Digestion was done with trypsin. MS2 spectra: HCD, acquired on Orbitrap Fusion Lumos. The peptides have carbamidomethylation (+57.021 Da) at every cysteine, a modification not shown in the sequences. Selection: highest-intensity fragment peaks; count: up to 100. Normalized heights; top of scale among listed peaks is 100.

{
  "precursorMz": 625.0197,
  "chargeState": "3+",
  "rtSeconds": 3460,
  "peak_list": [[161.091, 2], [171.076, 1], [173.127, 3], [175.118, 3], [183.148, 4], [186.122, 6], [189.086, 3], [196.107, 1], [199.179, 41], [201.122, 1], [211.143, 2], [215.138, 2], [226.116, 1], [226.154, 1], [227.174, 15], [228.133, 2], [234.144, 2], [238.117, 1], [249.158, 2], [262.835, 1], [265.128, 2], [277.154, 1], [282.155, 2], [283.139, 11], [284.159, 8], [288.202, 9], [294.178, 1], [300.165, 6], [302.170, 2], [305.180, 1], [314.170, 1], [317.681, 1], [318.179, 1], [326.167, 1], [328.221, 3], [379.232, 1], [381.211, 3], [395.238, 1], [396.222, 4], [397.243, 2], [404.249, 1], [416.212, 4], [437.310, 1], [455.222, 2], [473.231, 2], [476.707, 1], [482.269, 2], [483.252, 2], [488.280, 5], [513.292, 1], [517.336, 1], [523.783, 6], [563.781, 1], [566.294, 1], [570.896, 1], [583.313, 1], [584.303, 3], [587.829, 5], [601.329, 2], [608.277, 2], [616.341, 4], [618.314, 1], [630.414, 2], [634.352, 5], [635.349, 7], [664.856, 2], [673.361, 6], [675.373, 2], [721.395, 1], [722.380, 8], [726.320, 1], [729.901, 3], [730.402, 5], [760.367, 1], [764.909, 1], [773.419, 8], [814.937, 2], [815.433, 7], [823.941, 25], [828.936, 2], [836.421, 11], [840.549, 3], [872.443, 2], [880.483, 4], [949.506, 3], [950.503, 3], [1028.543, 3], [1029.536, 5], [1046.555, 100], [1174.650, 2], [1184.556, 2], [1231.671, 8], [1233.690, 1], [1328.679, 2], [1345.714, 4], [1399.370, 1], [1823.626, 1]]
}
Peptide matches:
#1 IITSLNGKPLNSFAELR (confident)
Mods: none; Molecular formula: C84H141N23O25; Bonds covered: 15 of 16; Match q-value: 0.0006; Residues whose order the peaks leave open: A14-E15
Peak assignments: int. TS-CO 161.091, int. TS-H2O 171.076, int. SL-CO 173.127, y_1 175.118, int. PL-CO 183.148, int. GK 186.122, int. TS 189.086, a_2 199.179, int. SL 201.122, int. PL 211.143, int. IT 215.138, int. KP 226.154, b_2 227.174, int. LN 228.133, int. ITS-H2O 284.159, y_2 288.202, int. NGK 300.165, int. ITS 302.170, int. AEL 314.170, y_5 2+ 318.179, b_3 328.221, b_4-H2O 397.243, int. TSLN 416.212, y_4 488.280, y_9 2+ 523.783, y_10 2+ 587.829, y_11 2+ 616.341, y_5 635.349, y_12 2+ 673.361, y_13-NH3 2+ 721.395, y_6 722.380, y_13 2+ 729.901, y_13 2+ 13C 730.402, y_14-NH3 2+ 764.909, y_14 2+ 773.419, y_15-H2O 2+ 814.937, y_15-NH3 2+ 815.433, y_15 2+ 823.941, y_7 836.421, y_16 2+ 880.483, y_8 949.506, y_9-H2O 1028.543, y_9-NH3 1029.536, y_9 1046.555, y_10 1174.650, y_11 1231.671, y_12-NH3 1328.679, y_12 1345.714